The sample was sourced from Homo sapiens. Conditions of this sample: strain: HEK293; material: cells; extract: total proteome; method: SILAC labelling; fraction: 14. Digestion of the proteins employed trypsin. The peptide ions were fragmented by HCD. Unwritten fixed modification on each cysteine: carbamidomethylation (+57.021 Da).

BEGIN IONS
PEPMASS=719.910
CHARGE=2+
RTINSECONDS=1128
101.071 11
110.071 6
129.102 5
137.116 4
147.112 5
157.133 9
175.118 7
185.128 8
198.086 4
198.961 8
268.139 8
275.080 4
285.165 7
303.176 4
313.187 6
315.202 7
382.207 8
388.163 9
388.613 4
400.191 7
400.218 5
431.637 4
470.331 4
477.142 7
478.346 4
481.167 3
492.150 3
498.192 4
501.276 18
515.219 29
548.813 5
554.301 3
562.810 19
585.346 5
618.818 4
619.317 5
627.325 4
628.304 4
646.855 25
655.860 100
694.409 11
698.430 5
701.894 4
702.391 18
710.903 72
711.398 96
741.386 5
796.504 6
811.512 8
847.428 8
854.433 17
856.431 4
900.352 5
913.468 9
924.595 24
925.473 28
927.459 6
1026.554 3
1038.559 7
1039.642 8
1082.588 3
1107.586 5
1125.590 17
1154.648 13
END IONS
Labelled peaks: a1 (101.071), y1-18 (129.102), y1 (147.112), b2-17 (268.139), b2 (285.165), y3 (315.202), b3 (400.191), b4-17 (498.192), b4 (515.219), b9-17^2+ (554.301), b9^2+ (562.810), y5 (585.346), b5 (628.304), b11^2+ (646.855), y6 (698.430), precursor-18^2+ (710.903), precursor-17^2+ (711.398), b6 (741.386), y7 (811.512), y8 (924.595), b9-17 (1107.586), y10 (1154.648)
Interpretation: QRDDILINRPAK
P(correct): 99%
Could also be: none
PTMs: none
Chemical formula: C61H107N21O19
Theoretical neutral mass: 1437.8052 Da
Intensity explained: 48%
Bond coverage: 8 of 11
Protein: U3 small nucleolar RNA-associated protein 15 homolog (UTP15, Q8TED0)
Residues: 347-358
Organism: Homo sapiens
Neutral mass: 1437.805 Da
Order not fixed by the main ion series: Q1-R2, N8-R9, P10-A11